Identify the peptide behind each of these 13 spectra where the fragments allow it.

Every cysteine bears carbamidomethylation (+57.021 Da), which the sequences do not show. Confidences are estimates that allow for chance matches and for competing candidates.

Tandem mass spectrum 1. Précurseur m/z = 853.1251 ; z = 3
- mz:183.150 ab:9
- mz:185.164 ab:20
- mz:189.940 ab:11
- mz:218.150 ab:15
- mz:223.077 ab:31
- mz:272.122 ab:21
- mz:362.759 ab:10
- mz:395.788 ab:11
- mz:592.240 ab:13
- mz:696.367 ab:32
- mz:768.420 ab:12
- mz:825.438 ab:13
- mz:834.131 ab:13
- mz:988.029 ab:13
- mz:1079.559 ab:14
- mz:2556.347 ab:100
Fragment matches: 218.150: y2 +AK, 825.438: y15(2+), 988.029: y18(2+) +LLV, 696.367: b7, 272.122: b3-H2O
Interpretation: STTVGHLLVDLGAIDQRTIDAYAK
Match confidence: 60%
Close rivals: other [40%]

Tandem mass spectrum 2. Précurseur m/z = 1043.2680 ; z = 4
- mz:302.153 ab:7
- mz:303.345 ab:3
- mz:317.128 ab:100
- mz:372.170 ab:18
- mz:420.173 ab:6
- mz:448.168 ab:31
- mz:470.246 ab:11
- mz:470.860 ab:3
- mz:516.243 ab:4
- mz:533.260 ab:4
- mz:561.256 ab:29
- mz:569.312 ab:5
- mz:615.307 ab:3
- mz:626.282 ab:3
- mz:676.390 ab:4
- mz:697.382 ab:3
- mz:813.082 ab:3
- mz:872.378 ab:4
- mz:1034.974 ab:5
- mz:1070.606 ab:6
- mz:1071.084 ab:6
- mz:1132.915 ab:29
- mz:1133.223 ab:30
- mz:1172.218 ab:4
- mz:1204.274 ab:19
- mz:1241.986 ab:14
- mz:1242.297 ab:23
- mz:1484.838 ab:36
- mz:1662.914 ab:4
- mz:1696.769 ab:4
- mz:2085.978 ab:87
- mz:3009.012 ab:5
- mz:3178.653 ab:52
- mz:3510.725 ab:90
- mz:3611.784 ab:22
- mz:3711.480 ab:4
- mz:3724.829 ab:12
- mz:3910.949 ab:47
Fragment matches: 1484.838: y13, 3178.653: y29, 3510.725: y32 +DGC, 3910.949: y36, 317.128: b3 +CVG, 448.168: b4 +M, 561.256: b5 +L, 420.173: a4, 533.260: a5, 302.153: int(GML)
Interpretation: CVGMLVDGCPAGLQLSEEDIQGQLDRRKPGQSAVTTQR
Match confidence: 60%
Close rivals: other [40%]

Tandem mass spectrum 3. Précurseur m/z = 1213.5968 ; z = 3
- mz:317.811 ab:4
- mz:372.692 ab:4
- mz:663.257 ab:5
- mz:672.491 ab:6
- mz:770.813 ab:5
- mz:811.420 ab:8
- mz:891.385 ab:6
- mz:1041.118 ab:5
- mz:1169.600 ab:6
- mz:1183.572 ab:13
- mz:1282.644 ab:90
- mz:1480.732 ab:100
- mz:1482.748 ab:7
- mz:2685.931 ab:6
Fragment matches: 1480.732: b26(2+)
Interpretation: DIPPYYIMTKPQGFDSAQFVGFQSLELSGSSTK
Match confidence: 55%
Close rivals: other [45%]

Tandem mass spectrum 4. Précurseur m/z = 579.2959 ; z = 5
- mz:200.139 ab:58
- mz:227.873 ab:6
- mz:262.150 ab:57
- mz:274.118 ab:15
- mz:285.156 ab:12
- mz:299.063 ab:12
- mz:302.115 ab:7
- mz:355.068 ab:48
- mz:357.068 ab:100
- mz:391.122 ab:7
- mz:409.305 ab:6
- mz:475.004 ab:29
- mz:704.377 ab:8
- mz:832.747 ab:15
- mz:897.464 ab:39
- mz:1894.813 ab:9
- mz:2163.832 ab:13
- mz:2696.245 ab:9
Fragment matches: nothing assigned
Interpretation: unknown

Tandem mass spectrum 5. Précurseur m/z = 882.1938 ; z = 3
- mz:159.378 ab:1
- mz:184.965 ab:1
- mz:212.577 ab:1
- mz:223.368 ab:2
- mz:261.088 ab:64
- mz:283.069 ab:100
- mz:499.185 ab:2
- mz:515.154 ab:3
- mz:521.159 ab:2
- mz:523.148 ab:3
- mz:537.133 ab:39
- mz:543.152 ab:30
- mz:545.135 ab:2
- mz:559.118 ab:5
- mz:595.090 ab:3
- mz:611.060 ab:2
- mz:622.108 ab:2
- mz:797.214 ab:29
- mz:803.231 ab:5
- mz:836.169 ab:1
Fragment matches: nothing assigned
Interpretation: unidentified

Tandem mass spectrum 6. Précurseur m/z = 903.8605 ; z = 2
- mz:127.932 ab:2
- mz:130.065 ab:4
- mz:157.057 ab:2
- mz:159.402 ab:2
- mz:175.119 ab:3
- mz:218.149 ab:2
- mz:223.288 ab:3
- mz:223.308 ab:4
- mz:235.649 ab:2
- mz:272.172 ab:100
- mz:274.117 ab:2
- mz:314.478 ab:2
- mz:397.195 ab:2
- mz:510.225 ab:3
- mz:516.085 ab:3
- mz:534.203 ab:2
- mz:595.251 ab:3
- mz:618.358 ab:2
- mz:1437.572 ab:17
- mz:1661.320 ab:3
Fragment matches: nothing assigned
Interpretation: unassigned

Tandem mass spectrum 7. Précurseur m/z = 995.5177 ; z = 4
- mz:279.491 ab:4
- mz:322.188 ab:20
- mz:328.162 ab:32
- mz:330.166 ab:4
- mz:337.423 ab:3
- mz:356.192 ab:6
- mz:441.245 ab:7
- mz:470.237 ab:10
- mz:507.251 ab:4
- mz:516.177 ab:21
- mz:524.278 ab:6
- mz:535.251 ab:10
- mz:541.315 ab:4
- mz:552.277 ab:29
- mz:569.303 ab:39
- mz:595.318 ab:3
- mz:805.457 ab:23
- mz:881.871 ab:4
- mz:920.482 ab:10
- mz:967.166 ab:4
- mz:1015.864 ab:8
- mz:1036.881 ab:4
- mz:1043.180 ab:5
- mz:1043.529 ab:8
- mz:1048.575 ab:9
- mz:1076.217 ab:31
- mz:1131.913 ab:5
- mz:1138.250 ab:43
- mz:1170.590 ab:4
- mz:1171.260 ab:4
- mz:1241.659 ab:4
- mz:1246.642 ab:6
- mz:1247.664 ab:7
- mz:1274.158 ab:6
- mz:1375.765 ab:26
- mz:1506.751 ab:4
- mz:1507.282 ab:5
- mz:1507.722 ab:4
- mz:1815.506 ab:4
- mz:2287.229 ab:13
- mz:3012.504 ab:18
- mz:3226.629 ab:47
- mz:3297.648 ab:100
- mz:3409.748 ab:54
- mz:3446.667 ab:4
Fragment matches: 322.188: y2 +FR, 805.457: y7, 920.482: y8 +D, 1048.575: y9 +K, 1247.664: y11 +AQ, 1375.765: y12 +K, 2287.229: y20, 3012.504: y27, 1506.751: y27(2+), 3226.629: y29 +TL, 1076.217: y29(3+), 3297.648: y30 +A, 1170.590: y32(3+) +VL, 1246.642: y34(3+) +NN, 356.192: b3 +LQN, 470.237: b4 +N, 569.303: b5 +V, 552.277: b5-NH3, 328.162: int(NNV), 330.166: int(TLD), 441.245: int(NNVL)
Interpretation: LQNNVLATLDTSYSGDEGVREIIDKAQKDGILAEFR
Match confidence: 90%

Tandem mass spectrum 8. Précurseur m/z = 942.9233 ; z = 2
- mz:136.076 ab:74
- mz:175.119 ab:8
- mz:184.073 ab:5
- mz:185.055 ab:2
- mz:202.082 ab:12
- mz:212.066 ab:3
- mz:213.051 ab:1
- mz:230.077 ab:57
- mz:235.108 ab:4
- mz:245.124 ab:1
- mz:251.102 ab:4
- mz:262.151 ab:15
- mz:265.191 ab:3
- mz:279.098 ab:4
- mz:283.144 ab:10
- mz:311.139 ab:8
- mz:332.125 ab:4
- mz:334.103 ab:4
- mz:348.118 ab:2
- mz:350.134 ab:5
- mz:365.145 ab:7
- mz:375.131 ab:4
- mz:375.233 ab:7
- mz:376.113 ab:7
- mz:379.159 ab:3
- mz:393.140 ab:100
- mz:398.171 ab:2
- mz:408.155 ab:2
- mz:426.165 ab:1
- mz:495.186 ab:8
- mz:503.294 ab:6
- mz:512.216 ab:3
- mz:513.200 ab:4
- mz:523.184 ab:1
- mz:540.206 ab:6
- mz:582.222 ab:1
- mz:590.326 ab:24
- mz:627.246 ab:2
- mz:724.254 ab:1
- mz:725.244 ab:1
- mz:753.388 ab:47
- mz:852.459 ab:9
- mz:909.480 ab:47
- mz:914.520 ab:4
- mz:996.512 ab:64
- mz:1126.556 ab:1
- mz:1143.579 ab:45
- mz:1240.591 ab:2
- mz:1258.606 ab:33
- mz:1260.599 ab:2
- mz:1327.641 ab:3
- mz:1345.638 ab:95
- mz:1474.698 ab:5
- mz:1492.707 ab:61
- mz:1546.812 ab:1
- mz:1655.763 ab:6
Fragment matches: nothing assigned
Interpretation: not identified

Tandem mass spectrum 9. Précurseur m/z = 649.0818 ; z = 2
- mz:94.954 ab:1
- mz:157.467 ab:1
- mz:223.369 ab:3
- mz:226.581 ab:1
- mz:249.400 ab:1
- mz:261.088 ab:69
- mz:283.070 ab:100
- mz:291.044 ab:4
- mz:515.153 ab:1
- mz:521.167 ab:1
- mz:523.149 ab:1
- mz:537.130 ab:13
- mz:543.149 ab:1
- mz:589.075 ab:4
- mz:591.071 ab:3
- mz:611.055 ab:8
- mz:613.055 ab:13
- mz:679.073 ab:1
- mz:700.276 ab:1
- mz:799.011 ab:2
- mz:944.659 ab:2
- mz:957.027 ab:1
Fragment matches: nothing assigned
Interpretation: unassigned

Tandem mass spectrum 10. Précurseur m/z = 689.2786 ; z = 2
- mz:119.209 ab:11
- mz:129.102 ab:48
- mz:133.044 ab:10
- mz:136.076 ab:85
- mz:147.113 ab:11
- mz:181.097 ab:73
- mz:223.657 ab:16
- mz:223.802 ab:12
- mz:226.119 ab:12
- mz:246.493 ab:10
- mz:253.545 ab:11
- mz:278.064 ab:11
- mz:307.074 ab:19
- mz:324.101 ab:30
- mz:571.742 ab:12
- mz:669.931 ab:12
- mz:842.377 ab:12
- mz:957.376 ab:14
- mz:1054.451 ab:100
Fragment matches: 842.377: y7, 1054.451: y9 +PD, 324.101: b2 +YC, 133.044: Imm-C(cam), 136.076: Imm-Y
Interpretation: YCPDFGQGYDR
Match confidence: 60%
Close rivals: other [40%]

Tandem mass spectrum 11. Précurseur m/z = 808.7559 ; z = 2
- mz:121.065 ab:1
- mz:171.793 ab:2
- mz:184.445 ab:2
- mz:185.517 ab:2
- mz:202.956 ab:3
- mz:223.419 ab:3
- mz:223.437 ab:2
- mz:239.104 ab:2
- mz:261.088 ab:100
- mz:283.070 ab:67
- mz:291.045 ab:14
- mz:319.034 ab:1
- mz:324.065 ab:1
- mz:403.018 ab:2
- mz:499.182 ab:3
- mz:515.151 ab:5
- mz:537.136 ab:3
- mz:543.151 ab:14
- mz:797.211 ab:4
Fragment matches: nothing assigned
Interpretation: no peptide assigned

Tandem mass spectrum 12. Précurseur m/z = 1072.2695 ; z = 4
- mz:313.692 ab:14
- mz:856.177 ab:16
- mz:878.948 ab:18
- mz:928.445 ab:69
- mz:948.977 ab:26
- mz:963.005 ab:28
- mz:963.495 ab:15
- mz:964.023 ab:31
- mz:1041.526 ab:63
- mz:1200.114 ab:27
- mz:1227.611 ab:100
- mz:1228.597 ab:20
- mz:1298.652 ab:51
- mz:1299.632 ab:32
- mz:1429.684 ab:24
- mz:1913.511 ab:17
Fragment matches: 928.445: y8, 1041.526: y9 +I, 1227.611: y10 +W, 1298.652: y11 +A, 1429.684: y12 +M, 878.948: b16(2+), 963.005: b18(2+) +PA, 1200.114: b22(2+)
Interpretation: RYAYGIADIIGPHTDIPAPDVYTGGNEMAWIMDTYSALK
Match confidence: 60%
Close rivals: other [40%]

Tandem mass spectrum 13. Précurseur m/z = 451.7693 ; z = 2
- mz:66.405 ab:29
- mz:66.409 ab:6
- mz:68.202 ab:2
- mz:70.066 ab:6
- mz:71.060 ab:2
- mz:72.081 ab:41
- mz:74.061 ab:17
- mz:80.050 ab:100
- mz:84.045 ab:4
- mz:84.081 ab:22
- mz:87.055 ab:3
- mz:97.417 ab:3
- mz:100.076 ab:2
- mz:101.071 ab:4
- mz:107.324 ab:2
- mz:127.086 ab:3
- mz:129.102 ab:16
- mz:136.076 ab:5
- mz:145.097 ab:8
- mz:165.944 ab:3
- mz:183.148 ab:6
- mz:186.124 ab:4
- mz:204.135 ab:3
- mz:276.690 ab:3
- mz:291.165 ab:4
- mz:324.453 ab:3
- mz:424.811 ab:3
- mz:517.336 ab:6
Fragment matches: 204.135: y2 +GK, 291.165: y3 +S, 517.336: y5 +LL, 129.102: y1-H2O, 186.124: y2-H2O, 145.097: a2, 72.081: Imm-V, 74.061: Imm-T, 84.081: Imm-K-NH3, 87.055: Imm-N
Interpretation: ATNVLLSGK
Match confidence: 65%
Close rivals: other [35%]

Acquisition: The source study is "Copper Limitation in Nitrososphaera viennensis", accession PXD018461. The sample is from Nitrososphaera viennensis EN76. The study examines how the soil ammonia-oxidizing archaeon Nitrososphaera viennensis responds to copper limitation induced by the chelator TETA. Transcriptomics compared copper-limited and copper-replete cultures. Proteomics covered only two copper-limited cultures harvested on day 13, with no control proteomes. The protease used was trypsin. The instrument used was Q Exactive Plus. Where isotope peaks gave a fragment's charge, it was converted to its singly charged m/z.